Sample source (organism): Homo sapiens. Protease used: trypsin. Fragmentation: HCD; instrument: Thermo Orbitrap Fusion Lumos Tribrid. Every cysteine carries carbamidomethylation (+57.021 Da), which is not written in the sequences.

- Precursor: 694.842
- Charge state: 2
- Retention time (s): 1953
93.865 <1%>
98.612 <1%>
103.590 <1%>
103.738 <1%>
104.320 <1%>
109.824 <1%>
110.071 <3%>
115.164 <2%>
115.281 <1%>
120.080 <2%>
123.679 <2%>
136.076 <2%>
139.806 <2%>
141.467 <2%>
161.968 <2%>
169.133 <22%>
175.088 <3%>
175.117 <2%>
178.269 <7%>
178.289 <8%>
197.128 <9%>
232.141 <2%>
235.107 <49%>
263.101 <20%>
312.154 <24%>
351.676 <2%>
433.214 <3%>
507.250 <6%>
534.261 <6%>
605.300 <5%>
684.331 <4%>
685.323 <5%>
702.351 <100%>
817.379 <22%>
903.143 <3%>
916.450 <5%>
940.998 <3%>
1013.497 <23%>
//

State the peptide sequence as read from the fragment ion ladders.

For precursor m/z 694.842 and charge 2+: neutral mass 1387.669 Da.

y series, reading in from the C-terminus, initial value water plus a proton (19.018):
y1 175.117: +156.099 = R
y2 232.141: +57.024 = G
y4 433.214: +201.073 = a mass that would fit N + S
y5 534.261: +101.047 = T
y6 605.300: +71.039 = A
y7 702.351: +97.051 = P
y8 817.379: +115.028 = D
y9 916.450: +99.071 = V
y10 1013.497: +97.047 = P
What remains between the final y ion and the whole peptide (MH+)? 375.18 = a gap (residues unknown)

From these steps alone: [gap 375.18]PVDPAT[gap 201.073]GR.

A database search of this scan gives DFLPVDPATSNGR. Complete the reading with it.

375.18 = DFL (calculated 375.179)
201.073 = SN (calculated 201.075)
Peptide mass: 1387.673 Da (calculated).

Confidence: secure
Assignments: 175.117 [y1], 232.141 [y2], 433.214 [y4], 534.261 [y5], 605.300 [y6], 702.351 [y7], 351.676 [y7 2+], 817.379 [y8], 916.450 [y9], 1013.497 [y10], 507.250 [y10 2+], 263.101 [b2], 684.331 [y7-H2O], 685.323 [y7-NH3], 235.107 [a2], 169.133 [internal PV-CO], 197.128 [internal PV], 312.154 [internal PVD], 120.080 [imm. F]